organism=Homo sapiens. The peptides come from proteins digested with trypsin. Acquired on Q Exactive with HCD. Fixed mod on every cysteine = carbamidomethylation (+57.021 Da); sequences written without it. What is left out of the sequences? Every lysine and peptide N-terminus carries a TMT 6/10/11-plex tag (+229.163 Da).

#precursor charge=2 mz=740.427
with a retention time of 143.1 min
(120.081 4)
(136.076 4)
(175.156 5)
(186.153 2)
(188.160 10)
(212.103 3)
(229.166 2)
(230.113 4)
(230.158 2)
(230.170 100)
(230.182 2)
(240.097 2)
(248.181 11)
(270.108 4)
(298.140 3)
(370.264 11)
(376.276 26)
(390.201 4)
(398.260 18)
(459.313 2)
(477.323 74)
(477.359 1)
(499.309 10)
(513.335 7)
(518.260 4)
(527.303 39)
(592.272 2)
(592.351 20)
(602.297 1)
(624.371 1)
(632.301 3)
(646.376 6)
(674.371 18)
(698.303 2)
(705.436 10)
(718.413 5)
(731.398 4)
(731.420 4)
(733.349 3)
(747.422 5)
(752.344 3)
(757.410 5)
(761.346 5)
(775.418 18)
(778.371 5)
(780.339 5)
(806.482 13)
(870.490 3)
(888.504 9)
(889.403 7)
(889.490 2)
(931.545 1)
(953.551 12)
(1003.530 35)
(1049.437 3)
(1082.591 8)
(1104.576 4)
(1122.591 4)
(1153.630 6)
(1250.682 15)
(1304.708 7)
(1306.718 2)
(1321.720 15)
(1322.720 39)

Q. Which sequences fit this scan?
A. PAEFTIDTK
Est. probability: 0.99

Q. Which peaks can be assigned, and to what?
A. {"120.081": "F immonium", "230.170": "intact tag", "370.264": "a2", "376.276": "y1", "398.260": "b2", "459.313": "y2-18", "477.323": "y2", "499.309": "a3", "527.303": "b3", "592.351": "y3", "646.376": "a4", "674.371": "b4", "705.436": "y4", "731.420": "prec-18^2", "747.422": "a5", "757.410": "b5-18", "775.418": "b5", "806.482": "y5", "870.490": "b6-18", "888.504": "b6", "953.551": "y6", "1003.530": "b7", "1082.591": "y7", "1104.576": "b8", "1153.630": "y8"}

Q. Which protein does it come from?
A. Filamin-B (FLNB, O75369), residues 1058 to 1066.